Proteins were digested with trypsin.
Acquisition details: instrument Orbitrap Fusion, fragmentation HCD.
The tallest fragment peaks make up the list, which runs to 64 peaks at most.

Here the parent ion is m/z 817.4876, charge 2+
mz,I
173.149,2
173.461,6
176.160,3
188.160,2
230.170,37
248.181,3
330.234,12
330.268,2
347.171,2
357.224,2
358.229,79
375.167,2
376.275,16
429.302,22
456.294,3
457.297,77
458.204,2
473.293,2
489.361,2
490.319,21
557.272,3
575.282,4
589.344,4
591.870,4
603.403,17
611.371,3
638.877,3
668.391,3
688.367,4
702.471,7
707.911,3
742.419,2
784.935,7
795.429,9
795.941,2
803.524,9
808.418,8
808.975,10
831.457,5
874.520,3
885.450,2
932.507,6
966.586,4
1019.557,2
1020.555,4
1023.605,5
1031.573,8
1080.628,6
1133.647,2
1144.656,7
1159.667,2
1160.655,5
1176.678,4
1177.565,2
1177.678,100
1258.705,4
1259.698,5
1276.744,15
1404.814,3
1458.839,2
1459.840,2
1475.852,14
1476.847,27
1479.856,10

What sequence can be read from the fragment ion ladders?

The precursor appears at m/z 817.4876 with charge 2+; its neutral mass is 1632.961 Da.

The y ladder begins at 19.018 (water plus a proton) and is read from the C-terminus:
y1 376.275: +357.257 = K(+229.16)
y2 490.319: +114.044 = N
y3 603.403: +113.084 = L/I
y4 702.471: +99.068 = V
y5 803.524: +101.053 = T
y6 966.586: +163.062 = Y
y7 1023.605: +57.019 = G
y8 1080.628: +57.023 = G
y9 1177.678: +97.050 = P
y10 1276.744: +99.066 = V
The whole peptide (MH+) lies 357.22 above the last y ion, matching Q with the terminal +229.16

The b ions, taken from the N-terminus, build up from a proton (1.007):
b1 358.229: +357.222 = Q with the terminal +229.16
b2 457.297: +99.068 = V
b4 611.371: +154.074 = possibly G + P (order not shown)
b5 668.391: +57.020 = G
b6 831.457: +163.066 = Y
b7 932.507: +101.050 = T
b8 1031.573: +99.066 = V
b9 1144.656: +113.083 = L/I
b10 1258.705: +114.049 = N
The last b ion falls 357.25 short of MH+ minus water, which corresponds to K(+229.16)

The spectrum is assigned to [TMT6plex]-QVPGGYTVINK[TMT6plex], calculated mass 1632.960 Da. The ladders do not distinguish L from I.

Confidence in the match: near certain, 99%
Fragment matches: 1177.678 is y9, 358.229 is b1, 457.297 is b2, 230.170 is whole tag, 429.302 is a2, 490.319 is y2, 603.403 is y3, 376.275 is y1, 1276.744 is y10, 330.234 is a1, 808.975 is precursor-NH3^2, 803.524 is y5, 1031.573 is b8, 702.471 is y4, 1144.656 is b9, 1080.628 is y8, 932.507 is b7, 831.457 is b6, 1259.698 is b10 M+1, 1023.605 is y7, 1160.655 is y9-NH3, 1258.705 is b10, 589.344 is y9^2, 575.282 is int PGGYTV, 966.586 is y6, 668.391 is b5, 638.877 is y10^2, 611.371 is b4, 1159.667 is y9-H2O, 473.293 is y2-NH3, 375.167 is int PGGY